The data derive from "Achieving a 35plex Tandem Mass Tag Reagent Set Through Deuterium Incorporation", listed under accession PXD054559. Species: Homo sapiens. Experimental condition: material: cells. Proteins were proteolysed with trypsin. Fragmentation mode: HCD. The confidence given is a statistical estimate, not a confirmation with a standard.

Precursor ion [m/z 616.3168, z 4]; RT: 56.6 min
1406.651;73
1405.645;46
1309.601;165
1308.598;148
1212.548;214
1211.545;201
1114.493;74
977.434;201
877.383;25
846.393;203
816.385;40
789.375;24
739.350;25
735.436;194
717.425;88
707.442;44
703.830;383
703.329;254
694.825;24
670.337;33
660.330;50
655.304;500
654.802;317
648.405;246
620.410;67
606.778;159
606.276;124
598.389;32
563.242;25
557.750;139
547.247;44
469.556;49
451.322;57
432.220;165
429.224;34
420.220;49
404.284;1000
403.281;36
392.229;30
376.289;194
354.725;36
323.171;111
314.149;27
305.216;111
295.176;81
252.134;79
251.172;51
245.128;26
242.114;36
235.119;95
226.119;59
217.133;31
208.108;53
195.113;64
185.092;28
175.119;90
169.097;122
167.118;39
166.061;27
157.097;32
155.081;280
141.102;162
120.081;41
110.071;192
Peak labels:
175.119,y1+
432.220,y3+
547.247,y4+
660.330,y5+
789.375,y6+
846.393,y7+
977.434,y8+
1114.493,y9+
557.750,y9++
1211.545,y10+
606.276,y10++
1308.598,y11+
654.802,y11++
1405.645,y12+
703.329,y12++
404.284,b1+
648.405,b3+
735.436,b4+
717.425,b4-H2O+
376.289,a1+
620.410,a3+
707.442,a4+
141.102,int PA-CO
155.081,int PG
157.097,int SP-CO
167.118,int PP-CO
169.097,int PA
185.092,int SP
195.113,int PP
217.133,int PF-CO
226.119,int GPA
235.119,int PH
242.114,int SPG
245.128,int PF
252.134,int PGP
323.171,int PGPA
429.224,int PPPH
110.071,Imm-H
120.081,Imm-F
305.216,whole tag
606.778,y10++ M+1
655.304,y11++ M+1
703.830,y12++ M+1
1212.548,y10+ M+1
1309.601,y11+ M+1
1406.651,y12+ M+1
Peptide call: [TMTpro]-VPFSPGPAPPPHMGELDQER 99%
Molecular formula: C104[13C]7H169N27[15N]2O32S | Monoisotopic mass: 2461.2385 Da | Precursor error: -0.2 ppm | Cleavages seen: 14 of 19 | Protein: GRB10-interacting GYF protein 2 (GIGYF2, Q6Y7W6) | Neutral mass: 2461.238 Da